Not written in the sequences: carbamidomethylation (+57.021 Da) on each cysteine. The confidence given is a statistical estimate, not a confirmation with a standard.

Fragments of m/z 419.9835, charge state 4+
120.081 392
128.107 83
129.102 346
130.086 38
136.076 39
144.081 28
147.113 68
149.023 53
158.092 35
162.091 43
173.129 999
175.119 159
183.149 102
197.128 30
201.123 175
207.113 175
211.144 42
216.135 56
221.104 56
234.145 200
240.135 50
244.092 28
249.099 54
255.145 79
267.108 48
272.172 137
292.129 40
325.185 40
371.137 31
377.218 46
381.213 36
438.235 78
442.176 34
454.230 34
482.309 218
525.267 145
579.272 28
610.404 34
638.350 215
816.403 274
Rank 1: SFEHPLNELKPIPR
Certainty: strong
Modified residues: none
Molecular formula: C77H121N21O21
Calculated monoisotopic mass: 1675.9046 Da
Error: +0.2 ppm
Share of listed intensity explained: 27%
Bond coverage: 4 of 13
Neutral mass: 1675.905 Da
Order taken from the database: S1-L9, P11-I12
Fragment matches: 120.08 -> immonium F; 158.09 -> y(1)-17; 175.12 -> y(1); 207.11 -> a(2); 255.15 -> y(2)-17; 272.17 -> y(2); 325.19 -> int. PLN; 454.23 -> int. PLNE; 482.31 -> y(4); 610.40 -> y(5)

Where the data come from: Proteins were proteolysed with trypsin. How were the ions fragmented? By HCD.